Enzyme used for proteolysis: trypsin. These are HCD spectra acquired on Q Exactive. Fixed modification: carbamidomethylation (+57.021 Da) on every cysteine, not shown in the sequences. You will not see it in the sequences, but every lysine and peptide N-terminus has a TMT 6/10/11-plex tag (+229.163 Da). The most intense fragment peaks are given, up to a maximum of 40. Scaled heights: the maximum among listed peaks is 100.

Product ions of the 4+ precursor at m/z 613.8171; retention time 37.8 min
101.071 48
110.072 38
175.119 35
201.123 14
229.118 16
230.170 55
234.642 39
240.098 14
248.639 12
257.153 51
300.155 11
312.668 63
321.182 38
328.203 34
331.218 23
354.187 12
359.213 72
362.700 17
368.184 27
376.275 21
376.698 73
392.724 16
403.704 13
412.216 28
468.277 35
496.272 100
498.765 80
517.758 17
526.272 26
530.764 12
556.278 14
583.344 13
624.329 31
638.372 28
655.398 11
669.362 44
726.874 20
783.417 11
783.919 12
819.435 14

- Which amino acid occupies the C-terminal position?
  The residue is arginine (R).

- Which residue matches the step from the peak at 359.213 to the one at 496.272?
  The two peaks differ by 137.059; this matches histidine (H), residue mass 137.059.

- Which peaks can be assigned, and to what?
  101.071 → immonium Q
110.072 → immonium H
175.119 → y1
201.123 → internal LD-CO
229.118 → internal LD
230.170 → tag ion
248.639 → b2²⁺
300.155 → internal ALD
312.668 → b3²⁺
328.203 → y5²⁺
331.218 → y2
359.213 → b1
368.184 → b4-NH3²⁺
376.698 → b4²⁺
392.724 → y6²⁺
403.704 → b5-NH3²⁺
412.216 → b5²⁺
468.277 → a2
496.272 → b2
498.765 → y8-CH4SO²⁺
517.758 → b7-NH3²⁺
526.272 → b7²⁺
530.764 → y8²⁺
624.329 → b3
638.372 → y5-NH3
655.398 → y5

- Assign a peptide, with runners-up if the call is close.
  EHQQALDILDM[+15.9949]EEPINRR (0.99)